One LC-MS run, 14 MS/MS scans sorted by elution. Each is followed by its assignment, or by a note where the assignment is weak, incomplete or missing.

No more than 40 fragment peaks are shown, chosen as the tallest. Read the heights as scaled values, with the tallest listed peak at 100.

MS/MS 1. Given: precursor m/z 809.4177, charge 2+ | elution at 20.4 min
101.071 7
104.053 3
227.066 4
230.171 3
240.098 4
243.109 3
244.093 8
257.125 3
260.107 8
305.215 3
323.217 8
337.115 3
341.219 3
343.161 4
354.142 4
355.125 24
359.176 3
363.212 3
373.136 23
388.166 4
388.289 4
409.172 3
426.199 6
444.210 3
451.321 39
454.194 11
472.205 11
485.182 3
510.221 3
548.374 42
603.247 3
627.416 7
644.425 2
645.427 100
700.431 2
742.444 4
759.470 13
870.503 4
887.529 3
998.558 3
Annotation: {"y1": 451.32, "y2": 548.37, "y3": 645.43, "y4": 759.47, "y5": 887.53, "b3": 373.14, "b4": 472.21, "b5": 603.25, "y3-H2O": 627.42, "y4-NH3": 742.44, "y5-NH3": 870.50, "y6-NH3": 998.56, "b2-H2O": 227.07, "b3-H2O": 355.13, "b4-H2O": 454.19, "a4": 444.21, "internal QN": 243.11, "internal DQ": 244.09, "internal QQ": 257.13, "internal MQ": 260.11, "internal DQV": 343.16, "internal QVM": 359.18, "internal MQQ": 388.17, "Q immonium": 101.07, "M immonium": 104.05, "whole tag": 305.22}
Peptide: EDQVMQQNPPK[TMTpro]
Conf.: 99%
Competing matches: n/a
Modified residues: a TMTpro tag on K11
Precursor error: +3.4 ppm

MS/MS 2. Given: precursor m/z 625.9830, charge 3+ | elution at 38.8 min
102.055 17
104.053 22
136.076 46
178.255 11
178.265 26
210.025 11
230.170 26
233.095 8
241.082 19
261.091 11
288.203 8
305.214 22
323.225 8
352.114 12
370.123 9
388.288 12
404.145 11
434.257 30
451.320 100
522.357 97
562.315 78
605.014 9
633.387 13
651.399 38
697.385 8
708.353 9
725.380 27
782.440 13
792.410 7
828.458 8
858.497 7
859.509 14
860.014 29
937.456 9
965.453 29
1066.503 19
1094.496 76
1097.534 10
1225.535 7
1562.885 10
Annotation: {"y1": 451.32, "y2": 522.36, "y3": 651.40, "y4": 782.44, "b1": 434.26, "b2": 562.32, "b3": 725.38, "b5": 965.45, "b6": 1094.50, "b7": 1225.54, "y3-H2O": 633.39, "b3-NH3": 708.35, "a3": 697.39, "a5": 937.46, "a6": 1066.50, "internal EM-CO": 233.10, "internal E[Dehydrated]E": 241.08, "internal EM": 261.09, "internal E[Dehydrated]EE-H2O": 352.11, "internal E[Dehydrated]EE": 370.12, "internal YE[Dehydrated]E": 404.15, "E immonium": 102.06, "M immonium": 104.05, "Y immonium": 136.08, "whole tag": 305.21}
Peptide: [TMTpro]-EQYE[Dehydrated]EEMEAK[TMTpro]
Conf.: 45%
Competing matches: [TMTpro]-EQYEE[Dehydrated]EMEAK[TMTpro] [45%]; none of these [10%]
Too few site-determining ions to place the modification firmly.
Source protein: Myosin-6 (Myh6, Q02566)

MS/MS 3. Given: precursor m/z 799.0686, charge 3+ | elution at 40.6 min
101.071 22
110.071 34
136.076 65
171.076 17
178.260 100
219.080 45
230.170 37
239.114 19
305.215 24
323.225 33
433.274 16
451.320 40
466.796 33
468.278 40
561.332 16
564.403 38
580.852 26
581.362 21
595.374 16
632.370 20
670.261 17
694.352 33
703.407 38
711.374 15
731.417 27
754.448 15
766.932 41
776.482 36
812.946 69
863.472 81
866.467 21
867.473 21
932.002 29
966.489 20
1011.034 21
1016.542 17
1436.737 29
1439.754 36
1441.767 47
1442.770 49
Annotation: {"y1": 451.32, "y2": 564.40, "y4": 776.48, "y5++": 466.80, "y7++": 580.85, "y10++": 731.42, "y11++": 812.95, "y12++": 863.47, "y13++": 932.00, "y15++": 1011.03, "b6": 670.26, "a2": 219.08, "internal TH": 239.11, "Q immonium": 101.07, "H immonium": 110.07, "Y immonium": 136.08, "whole tag": 305.22}
Peptide: DMQGTHTYTAELDRPDIK[TMTpro]
Conf.: 99%
Competing matches: n/a
Modified residues: a TMTpro tag on K18
Precursor error: +1.2 ppm
Source protein: Nebulette (Nebl, Q0II04)

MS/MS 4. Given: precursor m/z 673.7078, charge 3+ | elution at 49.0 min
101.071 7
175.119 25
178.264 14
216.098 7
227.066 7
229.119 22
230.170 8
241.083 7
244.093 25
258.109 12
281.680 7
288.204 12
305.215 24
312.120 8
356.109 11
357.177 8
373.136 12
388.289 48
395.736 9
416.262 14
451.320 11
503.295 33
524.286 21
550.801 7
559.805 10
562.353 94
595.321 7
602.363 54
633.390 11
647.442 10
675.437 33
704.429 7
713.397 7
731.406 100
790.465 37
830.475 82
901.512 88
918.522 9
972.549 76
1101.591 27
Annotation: {"y1": 175.12, "y2": 288.20, "y3": 416.26, "y4": 503.30, "y5": 602.36, "y6": 731.41, "y7": 830.48, "y8": 901.51, "y9": 972.55, "y10": 1101.59, "b2": 562.35, "b2++": 281.68, "b3": 675.44, "b4": 790.47, "b4++": 395.74, "b5": 918.52, "b6++": 524.29, "b7++": 559.81, "b8++": 595.32, "y6-H2O": 713.40, "b7-H2O++": 550.80, "a3": 647.44, "internal SQ": 216.10, "internal ID": 229.12, "internal DQ": 244.09, "internal QE": 258.11, "internal IDQ": 357.18, "internal DQE": 373.14, "Q immonium": 101.07, "whole tag": 305.22}
Peptide: K[TMTpro]EIDQEAAVEVSQLR
Conf.: 95%
Competing matches: [TMTpro]-KEIDQEAAVEVSQLR [5%]
Too few site-determining ions to place the modification firmly.
Modified residues: a TMTpro tag on K1
Precursor error: +2.3 ppm
Source protein: Cytochrome b-c1 complex subunit Rieske, mitochondrial (Uqcrfs1, Q9CR68)

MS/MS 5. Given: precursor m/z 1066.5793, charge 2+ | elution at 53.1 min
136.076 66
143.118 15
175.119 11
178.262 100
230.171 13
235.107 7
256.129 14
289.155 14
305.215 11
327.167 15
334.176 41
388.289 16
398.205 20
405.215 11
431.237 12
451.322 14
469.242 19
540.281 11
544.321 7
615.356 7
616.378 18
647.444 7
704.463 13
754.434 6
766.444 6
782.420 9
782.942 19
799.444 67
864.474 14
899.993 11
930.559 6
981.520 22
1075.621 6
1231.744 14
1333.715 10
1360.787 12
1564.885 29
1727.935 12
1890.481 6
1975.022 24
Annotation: {"y1": 175.12, "y3": 431.24, "y4": 544.32, "y5": 615.36, "y7": 799.44, "y8": 1231.74, "y8++": 616.38, "y9": 1360.79, "y10++": 754.43, "y11": 1564.89, "y11++": 782.94, "y12": 1727.94, "y12++": 864.47, "y13++": 899.99, "y14++": 981.52, "b3": 334.18, "b4": 405.22, "b9": 1333.72, "y7-NH3": 782.42, "a2": 143.12, "internal YA": 235.11, "internal PSA": 256.13, "internal GFEK[TMTpro]": 766.44, "Y immonium": 136.08, "whole tag": 305.22}
Peptide: GIYAYGFEK[TMTpro]PSAIQQR
Conf.: 99%
Competing matches: n/a
Modified residues: a TMTpro tag on K9
Precursor error: +2.5 ppm

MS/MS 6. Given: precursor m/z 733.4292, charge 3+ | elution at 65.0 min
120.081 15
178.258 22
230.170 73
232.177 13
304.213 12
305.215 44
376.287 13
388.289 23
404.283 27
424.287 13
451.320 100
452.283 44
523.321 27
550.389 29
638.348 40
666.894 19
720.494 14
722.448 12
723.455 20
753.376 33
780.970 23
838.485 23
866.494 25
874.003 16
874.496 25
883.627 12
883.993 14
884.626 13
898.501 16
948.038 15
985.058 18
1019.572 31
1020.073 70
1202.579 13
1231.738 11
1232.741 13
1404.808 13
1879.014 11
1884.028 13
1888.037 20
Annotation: {"y1": 451.32, "y2++": 304.21, "y3": 722.45, "y8": 1231.74, "y9++": 666.89, "b1": 404.28, "b5": 866.49, "a1": 376.29, "F immonium": 120.08, "whole tag": 305.22, "y8 isotope": 1232.74}
Peptide: [TMTpro]-VTFVDTPGIIEN[Deamidated]RK[TMTpro]
Conf.: 85%
Competing matches: none of these [15%]
Modified residues: a TMTpro tag on the N-terminus, deamidation on N12 and a TMTpro tag on K14
Precursor error: +2.5 ppm
Source protein: Sarcalumenin (Srl, Q7TQ48)

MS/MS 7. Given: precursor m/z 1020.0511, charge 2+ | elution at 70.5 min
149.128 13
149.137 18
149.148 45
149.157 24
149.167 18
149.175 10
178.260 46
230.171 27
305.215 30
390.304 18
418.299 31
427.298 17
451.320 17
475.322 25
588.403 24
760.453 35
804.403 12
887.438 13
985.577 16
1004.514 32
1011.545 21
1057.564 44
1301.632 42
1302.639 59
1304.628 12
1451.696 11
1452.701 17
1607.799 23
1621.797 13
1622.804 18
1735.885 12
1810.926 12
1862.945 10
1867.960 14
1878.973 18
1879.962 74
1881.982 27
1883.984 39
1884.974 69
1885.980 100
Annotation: {"y1": 451.32, "y6": 1004.51, "y9": 1304.63, "y10": 1451.70, "y12": 1621.80, "b1": 418.30, "b2": 475.32, "b3": 588.40, "b9": 1301.63, "a1": 390.30, "prec-NH3++": 1011.55, "whole tag": 305.22, "b9 isotope": 1302.64, "y10 isotope": 1452.70, "y12 isotope": 1622.80}
Peptide: [TMTpro]-IGIFGQDEDVTSK[TMTpro] + a sodium ion in place of a proton (+21.982 Da) (site open)
Conf.: 90%
Competing matches: n/a
Source protein: Sarcoplasmic/endoplasmic reticulum calcium ATPase 2 (Atp2a2, O55143)

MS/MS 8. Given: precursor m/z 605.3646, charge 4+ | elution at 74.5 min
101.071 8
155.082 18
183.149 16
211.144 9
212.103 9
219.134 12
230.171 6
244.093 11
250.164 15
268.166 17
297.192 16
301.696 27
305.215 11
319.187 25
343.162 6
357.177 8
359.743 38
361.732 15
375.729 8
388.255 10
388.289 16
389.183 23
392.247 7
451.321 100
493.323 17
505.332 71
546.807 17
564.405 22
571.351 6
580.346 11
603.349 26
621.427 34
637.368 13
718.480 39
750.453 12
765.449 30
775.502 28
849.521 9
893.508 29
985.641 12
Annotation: {"y1": 451.32, "y2": 564.41, "y3": 621.43, "y4": 718.48, "y4++": 359.74, "y5": 775.50, "y5++": 388.26, "y7": 985.64, "y7++": 493.32, "b2": 580.35, "b3": 637.37, "b3++": 319.19, "b4": 750.45, "b4++": 375.73, "b5": 849.52, "b7++": 546.81, "b8++": 603.35, "internal GP": 155.08, "internal PL-CO": 183.15, "internal PL": 211.14, "internal GPG": 212.10, "internal DQ": 244.09, "internal PLG": 268.17, "internal VDQ": 343.16, "internal DQL": 357.18, "Q immonium": 101.07, "whole tag": 305.22}
Peptide: K[TMTpro]M[Oxidation]GLVDQLVEPLGPGIK[TMTpro]
Conf.: 85%
Competing matches: [TMTpro]-KM[Oxidation]GLVDQLVEPLGPGIK[TMTpro] [15%]
Too few site-determining ions to place the modification firmly.
Modified residues: a TMTpro tag on K1, oxidation on M2 and a TMTpro tag on K17
Precursor error: +3.3 ppm
Source protein: Trifunctional enzyme subunit alpha, mitochondrial (Hadha, Q8BMS1)

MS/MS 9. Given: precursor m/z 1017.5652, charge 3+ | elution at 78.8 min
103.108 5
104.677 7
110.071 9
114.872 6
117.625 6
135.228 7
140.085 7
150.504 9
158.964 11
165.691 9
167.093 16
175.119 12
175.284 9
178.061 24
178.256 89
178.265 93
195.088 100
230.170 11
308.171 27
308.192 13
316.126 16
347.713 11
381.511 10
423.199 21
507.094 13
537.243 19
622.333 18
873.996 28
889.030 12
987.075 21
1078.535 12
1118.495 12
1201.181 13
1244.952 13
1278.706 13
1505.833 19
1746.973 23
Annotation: {"y1": 175.12, "y9": 1278.71, "y11": 1505.83, "y14": 1746.97, "y14++": 874.00, "y16++": 987.08, "y20++": 1201.18, "b2": 195.09, "b3": 308.17, "b4": 423.20, "b5": 537.24, "b10": 1078.54, "a2": 167.09, "internal SNN": 316.13, "H immonium": 110.07}
Peptide: GHLDNISNNLLIGAINIENGK[TMTpro]ANSVR
Conf.: 90%
Competing matches: n/a
Modified residues: a TMTpro tag on K21
Precursor error: +4.7 ppm
Source protein: Aconitate hydratase, mitochondrial (Aco2, Q99KI0)

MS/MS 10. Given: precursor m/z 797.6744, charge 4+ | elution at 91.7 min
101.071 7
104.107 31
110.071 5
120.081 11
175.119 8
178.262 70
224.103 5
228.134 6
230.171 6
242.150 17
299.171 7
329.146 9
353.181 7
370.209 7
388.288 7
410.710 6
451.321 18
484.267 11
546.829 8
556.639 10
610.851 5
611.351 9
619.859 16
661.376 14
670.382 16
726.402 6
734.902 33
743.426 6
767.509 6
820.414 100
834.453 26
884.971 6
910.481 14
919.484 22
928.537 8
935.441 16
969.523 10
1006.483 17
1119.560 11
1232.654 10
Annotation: {"y1": 175.12, "y6": 820.41, "y6++": 410.71, "y7": 935.44, "y8": 1006.48, "y9": 1119.56, "y10": 1232.65, "b4": 767.51, "b9++": 619.86, "b10++": 670.38, "b11++": 734.90, "b13++": 834.45, "b14++": 884.97, "b9-H2O++": 610.85, "b10-H2O++": 661.38, "b15-H2O++": 919.48, "b16-NH3++": 969.52, "internal QL": 242.15, "internal EQA": 329.15, "Q immonium": 101.07, "H immonium": 110.07, "F immonium": 120.08, "b9-H2O++ isotope": 611.35}
Peptide: [TMTpro]-LLVHGPTSETEQATSVLLADPC[Carbamidomethyl]FQLR via the M+1 peak
Conf.: 90%
Competing matches: n/a
Modified residues: a TMTpro tag on the N-terminus and carbamidomethylation on C22
Source protein: E3 ubiquitin-protein ligase RNF123 (Rnf123, Q5XPI3)

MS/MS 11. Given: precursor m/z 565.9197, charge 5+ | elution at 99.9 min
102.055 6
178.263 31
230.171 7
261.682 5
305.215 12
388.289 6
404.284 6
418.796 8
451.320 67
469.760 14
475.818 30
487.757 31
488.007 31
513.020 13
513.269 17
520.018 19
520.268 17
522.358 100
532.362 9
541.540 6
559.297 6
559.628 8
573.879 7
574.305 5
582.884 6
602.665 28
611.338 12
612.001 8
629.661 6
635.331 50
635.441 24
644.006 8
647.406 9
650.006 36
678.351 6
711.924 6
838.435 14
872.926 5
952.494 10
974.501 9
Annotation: {"y1": 451.32, "y2": 522.36, "y2++": 261.68, "y3": 635.44, "b1": 404.28, "b2++": 418.80, "b3++": 475.82, "b4++": 532.36, "b5++": 582.88, "b6++": 647.41, "y13-H2O++": 872.93, "b5-H2O++": 573.88, "E immonium": 102.06, "whole tag": 305.22}
Peptide: [TMTpro]-VK[TMTpro]NLTEEM[Oxidation]AGLDENIAK[TMTpro] and a sodium ion in place of a proton (+21.982 Da), position not fixed by the fragments
Conf.: 90%
Competing matches: n/a

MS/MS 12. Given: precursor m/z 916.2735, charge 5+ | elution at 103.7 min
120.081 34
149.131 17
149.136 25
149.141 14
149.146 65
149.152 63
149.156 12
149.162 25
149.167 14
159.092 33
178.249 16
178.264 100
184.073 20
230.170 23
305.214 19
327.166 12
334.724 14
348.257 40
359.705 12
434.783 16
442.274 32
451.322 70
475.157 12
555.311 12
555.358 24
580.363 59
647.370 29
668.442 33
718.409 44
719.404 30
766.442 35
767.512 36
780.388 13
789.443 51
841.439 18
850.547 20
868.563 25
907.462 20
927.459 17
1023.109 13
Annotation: {"y1": 451.32, "y2": 580.36, "y3": 766.44, "b1": 442.27, "b2": 555.36, "b3": 668.44, "b3++": 334.72, "b4": 767.51, "b5": 868.56, "b5++": 434.78, "b13++": 841.44, "b5-H2O": 850.55, "internal TPAG": 327.17, "W immonium": 159.09, "whole tag": 305.21}
Peptide: [TMTpro]-HLIVTPAGC[Carbamidomethyl]GEQNMIGMTPTVIAVHYLDQTEQWEK[TMTpro] via the M+2 peak
Conf.: 70%
Competing matches: [TMTpro]-HLIVTPAGC[Carbamidomethyl]GEQNMIGMTPTVIAVHYLDQTEQ[Deamidated]WEK[TMTpro] via the M+1 peak [5%]; [TMTpro]-HLIVTPAGC[Carbamidomethyl]GEQNMIGMTPTVIAVHYLDQ[Deamidated]TEQWEK[TMTpro] via the M+1 peak [5%]; none of these [20%]
The 1 Da shift has two readings: isotope or deamidation.
Source protein: Complement C3 (C3, P01027)

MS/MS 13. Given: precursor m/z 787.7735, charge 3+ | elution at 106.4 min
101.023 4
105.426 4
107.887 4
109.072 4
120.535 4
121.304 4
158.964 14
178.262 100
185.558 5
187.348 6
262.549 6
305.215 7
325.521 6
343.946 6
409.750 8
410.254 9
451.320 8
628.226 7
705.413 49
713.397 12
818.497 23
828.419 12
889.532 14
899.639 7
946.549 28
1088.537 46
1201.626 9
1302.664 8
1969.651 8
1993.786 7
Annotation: {"y6": 713.40, "y7": 828.42, "y9": 1088.54, "y10": 1201.63, "y11": 1302.66, "b4": 705.41, "b5": 818.50, "b6": 889.53, "b7": 946.55, "whole tag": 305.22}
Peptide: [TMTpro]-ALSEIAGITLPYDTLD[Dehydrated]QVR
Conf.: 50%
Competing matches: [TMTpro]-ALSEIAGITLPYDT[Dehydrated]LDQVR [30%]; none of these [20%]
Too few site-determining ions to place the modification firmly.
Source protein: NADH-ubiquinone oxidoreductase 75 kDa subunit, mitochondrial (Ndufs1, Q91VD9)

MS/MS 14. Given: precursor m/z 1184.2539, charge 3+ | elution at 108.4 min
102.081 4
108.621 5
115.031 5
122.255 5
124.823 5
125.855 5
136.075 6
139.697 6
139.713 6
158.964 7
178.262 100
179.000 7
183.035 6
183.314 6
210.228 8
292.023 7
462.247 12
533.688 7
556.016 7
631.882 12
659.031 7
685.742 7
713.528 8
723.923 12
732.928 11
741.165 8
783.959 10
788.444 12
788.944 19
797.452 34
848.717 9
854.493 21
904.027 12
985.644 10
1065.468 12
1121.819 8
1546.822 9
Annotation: {"y3": 462.25, "y8": 1065.47, "b7": 985.64, "b9++": 631.88, "b11++": 732.93, "b12++": 797.45, "b11-H2O++": 723.92, "b12-H2O++": 788.44, "b12-NH3++": 788.94, "Y immonium": 136.08}
Peptide: [TMTpro]-RAVLAGIYNTTELVMMQDSSPDFEDTWR via the M+1 peak
Conf.: 60%
Competing matches: none of these [40%]

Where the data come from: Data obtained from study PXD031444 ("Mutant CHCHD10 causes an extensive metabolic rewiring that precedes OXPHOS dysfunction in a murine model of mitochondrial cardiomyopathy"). Species sampled: Mus musculus. Protease: trypsin. The fragmentation method was HCD, and the measurements were made on Orbitrap Fusion Lumos.